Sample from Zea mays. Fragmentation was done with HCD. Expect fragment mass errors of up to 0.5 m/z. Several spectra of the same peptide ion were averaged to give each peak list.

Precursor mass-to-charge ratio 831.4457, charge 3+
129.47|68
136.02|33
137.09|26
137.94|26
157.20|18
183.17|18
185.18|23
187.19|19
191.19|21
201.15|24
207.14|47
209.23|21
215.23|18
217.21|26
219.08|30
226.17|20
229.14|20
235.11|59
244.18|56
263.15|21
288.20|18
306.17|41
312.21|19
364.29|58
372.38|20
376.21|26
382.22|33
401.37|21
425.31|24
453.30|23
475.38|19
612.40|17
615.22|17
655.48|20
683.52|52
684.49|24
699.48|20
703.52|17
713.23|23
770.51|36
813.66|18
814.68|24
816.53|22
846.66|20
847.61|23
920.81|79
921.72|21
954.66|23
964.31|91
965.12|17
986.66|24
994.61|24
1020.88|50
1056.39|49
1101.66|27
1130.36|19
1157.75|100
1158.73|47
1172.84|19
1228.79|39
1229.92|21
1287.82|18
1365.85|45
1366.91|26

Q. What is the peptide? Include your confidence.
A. FSFALSPDYVHAPVDLFTLKPK (confident)

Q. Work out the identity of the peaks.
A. y10 = 1157.75; y17++ = 964.31; y16++ = 920.81; b2 = 235.11; b3-H2O = 364.29; y2 = 244.18; y12++ = 683.52; y18++ = 1020.88; y19++ = 1056.39; a2 = 207.14; y10 iso1 = 1158.73; y12 = 1365.85; y11 = 1228.79; Imm-Y = 136.02; b3 = 382.22; b2-H2O = 217.21; y12 iso1 = 1366.91; a4 = 425.31; y14++ = 814.68; b4 = 453.30; y11 iso1 = 1229.92; y2-H2O = 226.17; y7 = 846.66; y3 = 372.38; y11++ = 615.22

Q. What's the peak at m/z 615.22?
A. The peak at m/z 615.22 comes from y11++, that is, the last 11 residues (APVDLFTLKPK), charge 2+.